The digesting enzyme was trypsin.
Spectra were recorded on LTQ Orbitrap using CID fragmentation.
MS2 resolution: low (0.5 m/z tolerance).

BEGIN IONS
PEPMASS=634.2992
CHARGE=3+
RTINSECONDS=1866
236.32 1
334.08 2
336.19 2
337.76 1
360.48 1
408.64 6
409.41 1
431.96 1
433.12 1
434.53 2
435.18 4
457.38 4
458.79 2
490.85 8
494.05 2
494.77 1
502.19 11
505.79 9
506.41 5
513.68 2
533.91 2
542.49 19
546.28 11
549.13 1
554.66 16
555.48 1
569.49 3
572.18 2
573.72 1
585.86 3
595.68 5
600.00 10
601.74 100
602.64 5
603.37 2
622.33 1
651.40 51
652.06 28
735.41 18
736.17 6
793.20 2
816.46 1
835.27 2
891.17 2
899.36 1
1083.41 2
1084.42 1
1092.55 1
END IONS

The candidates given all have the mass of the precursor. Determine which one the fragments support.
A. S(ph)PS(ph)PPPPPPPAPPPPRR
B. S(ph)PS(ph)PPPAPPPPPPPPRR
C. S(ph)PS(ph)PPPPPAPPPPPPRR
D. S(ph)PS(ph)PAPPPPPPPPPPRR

D
A count of matched b and y ions gives 4 for A, 10 for B, 7 for C and 13 for D.

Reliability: 99%
Peak annotations: b3-H3PO4 at 334.08, y8^2 at 457.38, y14^3 at 490.85, b5-H3PO4 at 502.19, y9^2 at 505.79, y15-H3PO4^3 at 513.68, y10^2 at 554.66, a5 at 572.18, b5 at 600.00, parent-H3PO4^3 at 601.74, y12^2 at 651.40, y14^2 at 735.41, b8 at 891.17